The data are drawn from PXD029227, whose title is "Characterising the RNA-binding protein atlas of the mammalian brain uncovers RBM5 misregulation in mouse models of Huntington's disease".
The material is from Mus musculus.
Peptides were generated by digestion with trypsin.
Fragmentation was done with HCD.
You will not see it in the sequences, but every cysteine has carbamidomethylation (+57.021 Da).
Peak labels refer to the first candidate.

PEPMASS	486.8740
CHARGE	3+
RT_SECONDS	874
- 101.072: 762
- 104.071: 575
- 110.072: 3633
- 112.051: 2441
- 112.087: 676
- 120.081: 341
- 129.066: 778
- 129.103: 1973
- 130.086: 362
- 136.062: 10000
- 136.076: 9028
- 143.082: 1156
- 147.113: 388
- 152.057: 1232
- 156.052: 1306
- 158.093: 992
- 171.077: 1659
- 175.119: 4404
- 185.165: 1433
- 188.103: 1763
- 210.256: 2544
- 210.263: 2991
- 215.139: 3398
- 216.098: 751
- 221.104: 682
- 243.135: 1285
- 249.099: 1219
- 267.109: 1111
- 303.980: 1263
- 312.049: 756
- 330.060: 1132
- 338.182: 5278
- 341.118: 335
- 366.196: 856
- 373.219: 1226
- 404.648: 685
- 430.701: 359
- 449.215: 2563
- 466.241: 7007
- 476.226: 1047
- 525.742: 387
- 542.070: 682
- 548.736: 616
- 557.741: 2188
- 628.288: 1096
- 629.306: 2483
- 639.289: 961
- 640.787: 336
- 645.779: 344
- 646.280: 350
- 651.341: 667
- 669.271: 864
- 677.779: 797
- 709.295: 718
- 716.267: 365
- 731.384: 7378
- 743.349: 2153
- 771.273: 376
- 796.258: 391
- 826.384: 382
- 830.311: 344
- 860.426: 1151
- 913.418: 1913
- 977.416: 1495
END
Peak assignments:
* 175.119 = y1 +R
* 338.182 = y2 +Y
* 466.241 = y3 +Q
* 629.306 = y4 +Y
* 743.349 = y5 +N
* 977.416 = y7 +SM(+15.99)
* 557.741 = y8 2+ +H
* 216.098 = b2 +NT
* 716.267 = b6
* 830.311 = b7 +N
* 158.093 = y1-NH3
* 449.215 = y3-NH3
* 826.384 = y6-CH4SO
* 913.418 = y7-CH4SO
* 525.742 = y8-CH4SO 2+
* 548.736 = y8-H2O 2+
* 188.103 = a2
* 249.099 = internal-EH-H2O
* 267.109 = internal-EH
* 101.072 = imm. Q
* 110.072 = imm. H
* 112.087 = imm. R-NH3
* 136.076 = imm. Y
First choice: NTEHSM(+15.99)NYQYR
Match confidence: 99%
Modified residues: oxidation on M6
Molecular formula: C60H87N19O22S
Precursor mass error: +0.5 ppm
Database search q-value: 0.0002
Organism: Mus musculus
Precursor neutral mass: 1457.600 Da
Residues whose order the peaks leave open: N1-T2, S5-M6